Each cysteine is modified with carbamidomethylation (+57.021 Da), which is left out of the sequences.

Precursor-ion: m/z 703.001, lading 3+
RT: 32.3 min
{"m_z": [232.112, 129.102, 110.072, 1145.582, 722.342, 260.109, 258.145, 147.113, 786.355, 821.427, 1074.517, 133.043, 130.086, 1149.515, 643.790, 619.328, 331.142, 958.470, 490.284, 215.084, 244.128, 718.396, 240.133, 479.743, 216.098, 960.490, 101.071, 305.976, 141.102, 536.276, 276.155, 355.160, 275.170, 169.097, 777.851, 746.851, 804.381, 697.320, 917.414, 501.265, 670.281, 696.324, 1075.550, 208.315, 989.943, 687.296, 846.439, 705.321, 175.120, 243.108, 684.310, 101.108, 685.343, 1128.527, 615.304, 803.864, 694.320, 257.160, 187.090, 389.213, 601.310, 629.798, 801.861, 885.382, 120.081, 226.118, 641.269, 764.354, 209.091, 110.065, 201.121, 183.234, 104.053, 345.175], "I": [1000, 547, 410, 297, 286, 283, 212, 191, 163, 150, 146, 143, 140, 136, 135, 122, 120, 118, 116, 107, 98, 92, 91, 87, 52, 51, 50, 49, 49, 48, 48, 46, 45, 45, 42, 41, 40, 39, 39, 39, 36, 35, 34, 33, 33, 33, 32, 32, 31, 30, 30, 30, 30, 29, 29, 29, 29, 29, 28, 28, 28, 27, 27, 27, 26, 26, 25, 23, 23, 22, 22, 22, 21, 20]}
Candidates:
* KDGSINTSQSMHVGEFNQK - 99%
Modifications: none | Molecular formula: C87H139N27O32S | Calculated monoisotopic mass: 2105.9800 Da | Matched intensity: 46% | Bonds covered: 12 of 18 | Organism: Homo sapiens | Residues the ladder does not order: G3-I5, S8-M11, G14-E15
Marked peaks: 147.113 = y1, 275.170 = y2, 389.213 = y3, 536.276 = y4, 722.342 = y6, 958.470 = y8, 479.743 = y8²⁺, 696.324 = y12²⁺, 746.851 = y13²⁺, 803.864 = y14²⁺, 989.943 = y18²⁺, 244.128 = b2, 501.265 = b5, 615.304 = b6, 1149.515 = b11, 643.790 = b12²⁺, 786.355 = b15²⁺, 129.102 = y1-H2O, 130.086 = y1-NH3, 257.160 = y2-H2O, 258.145 = y2-NH3, 705.321 = y6-NH3, 804.381 = y7-NH3, 226.118 = b2-H2O, 777.851 = b15-NH3²⁺, 101.108 = a1, 697.320 = precursor-NH3³⁺, 101.071 = imm(Q), 104.053 = imm(M), 110.072 = imm(H), 120.081 = imm(F)

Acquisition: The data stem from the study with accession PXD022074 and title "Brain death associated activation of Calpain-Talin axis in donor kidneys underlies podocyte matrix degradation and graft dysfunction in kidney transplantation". The sample under study is from Homo sapiens. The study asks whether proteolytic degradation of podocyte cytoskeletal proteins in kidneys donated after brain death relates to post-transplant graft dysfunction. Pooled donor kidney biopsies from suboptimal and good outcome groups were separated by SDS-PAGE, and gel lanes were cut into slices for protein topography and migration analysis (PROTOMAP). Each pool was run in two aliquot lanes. Experimental condition: run type: fraction series; material: kidney cortex biopsy, pooled; fraction: gel slice 06. The digestion used trypsin. Instrument of acquisition: Q Exactive HF.